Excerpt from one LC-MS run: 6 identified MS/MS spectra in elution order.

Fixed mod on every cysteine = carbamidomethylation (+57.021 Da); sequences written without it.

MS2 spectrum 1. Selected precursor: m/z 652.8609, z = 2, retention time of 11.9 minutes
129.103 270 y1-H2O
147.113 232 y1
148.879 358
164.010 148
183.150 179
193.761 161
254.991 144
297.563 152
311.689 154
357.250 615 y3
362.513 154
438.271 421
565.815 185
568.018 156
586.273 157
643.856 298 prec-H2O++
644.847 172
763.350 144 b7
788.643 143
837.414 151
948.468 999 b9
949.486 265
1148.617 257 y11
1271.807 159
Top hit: RPGYGTMGKPIK (prob. 90%)
Intensity explained: 46%

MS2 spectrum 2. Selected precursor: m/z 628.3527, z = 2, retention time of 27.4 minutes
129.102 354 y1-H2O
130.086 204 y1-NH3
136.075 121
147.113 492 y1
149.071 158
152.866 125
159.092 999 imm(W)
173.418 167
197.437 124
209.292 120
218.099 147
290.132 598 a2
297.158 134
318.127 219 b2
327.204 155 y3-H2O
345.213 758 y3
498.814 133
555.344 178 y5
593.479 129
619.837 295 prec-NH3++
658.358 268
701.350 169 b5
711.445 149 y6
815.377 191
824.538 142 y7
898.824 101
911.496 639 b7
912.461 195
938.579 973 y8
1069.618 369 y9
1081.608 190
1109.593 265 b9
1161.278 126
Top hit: WMNIRPLPTK (prob. 99%)
Intensity explained: 74%

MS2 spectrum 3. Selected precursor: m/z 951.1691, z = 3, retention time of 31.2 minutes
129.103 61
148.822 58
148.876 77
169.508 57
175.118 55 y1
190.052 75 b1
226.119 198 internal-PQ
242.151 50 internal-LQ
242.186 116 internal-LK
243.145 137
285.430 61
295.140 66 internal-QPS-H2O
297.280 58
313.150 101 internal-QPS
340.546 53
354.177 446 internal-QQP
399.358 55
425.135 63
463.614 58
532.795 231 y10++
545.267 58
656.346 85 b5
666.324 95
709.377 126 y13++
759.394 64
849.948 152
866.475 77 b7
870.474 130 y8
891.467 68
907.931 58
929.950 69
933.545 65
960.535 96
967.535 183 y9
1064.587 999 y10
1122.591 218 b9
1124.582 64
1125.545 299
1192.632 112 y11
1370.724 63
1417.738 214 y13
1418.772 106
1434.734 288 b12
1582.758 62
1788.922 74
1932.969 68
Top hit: (ac)-M(ox)LKPQPLQQPSQPQQPPPTQQAVAR (prob. 90%)
Intensity explained: 63%

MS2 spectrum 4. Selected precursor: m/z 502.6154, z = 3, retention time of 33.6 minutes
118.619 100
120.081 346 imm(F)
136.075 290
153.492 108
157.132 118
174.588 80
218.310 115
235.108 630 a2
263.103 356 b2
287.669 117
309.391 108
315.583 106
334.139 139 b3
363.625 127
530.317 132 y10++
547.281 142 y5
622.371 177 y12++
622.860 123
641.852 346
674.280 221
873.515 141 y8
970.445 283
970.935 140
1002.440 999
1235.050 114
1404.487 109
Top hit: DFAISVVVKPSSTR (prob. 90%)
Intensity explained: 36%

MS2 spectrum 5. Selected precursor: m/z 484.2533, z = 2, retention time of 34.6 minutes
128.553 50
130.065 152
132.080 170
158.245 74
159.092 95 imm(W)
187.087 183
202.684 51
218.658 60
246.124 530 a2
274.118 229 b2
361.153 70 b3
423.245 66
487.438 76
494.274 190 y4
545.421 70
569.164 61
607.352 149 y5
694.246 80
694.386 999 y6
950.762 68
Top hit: SWSLATFR (prob. 90%)
Intensity explained: 66%

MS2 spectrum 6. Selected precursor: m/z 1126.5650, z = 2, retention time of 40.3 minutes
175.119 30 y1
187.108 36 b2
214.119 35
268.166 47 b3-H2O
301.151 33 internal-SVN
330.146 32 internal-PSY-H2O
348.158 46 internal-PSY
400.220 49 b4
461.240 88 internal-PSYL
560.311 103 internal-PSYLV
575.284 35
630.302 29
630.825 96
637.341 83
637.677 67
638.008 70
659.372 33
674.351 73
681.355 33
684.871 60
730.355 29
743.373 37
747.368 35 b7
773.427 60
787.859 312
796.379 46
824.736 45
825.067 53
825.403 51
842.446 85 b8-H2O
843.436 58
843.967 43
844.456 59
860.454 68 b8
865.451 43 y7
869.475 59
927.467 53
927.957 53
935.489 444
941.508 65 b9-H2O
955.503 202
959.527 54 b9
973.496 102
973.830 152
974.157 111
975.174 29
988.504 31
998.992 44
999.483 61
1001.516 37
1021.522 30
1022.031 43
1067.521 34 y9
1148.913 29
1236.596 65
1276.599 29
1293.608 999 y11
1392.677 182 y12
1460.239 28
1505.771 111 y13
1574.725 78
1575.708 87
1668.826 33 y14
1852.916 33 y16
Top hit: VSVNPSYLVPESDYTNNVVR (prob. 90%)
Intensity explained: 41%

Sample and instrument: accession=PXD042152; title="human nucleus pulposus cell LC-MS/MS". Source species: Homo sapiens. Sample conditions: material: nucleus pulposus cells; treatment: antibody immunoprecipitation; extract: co-immunoprecipitate, SDS-PAGE in-gel digest. The digesting enzyme was trypsin. How were the spectra acquired? On Q Exactive, using HCD.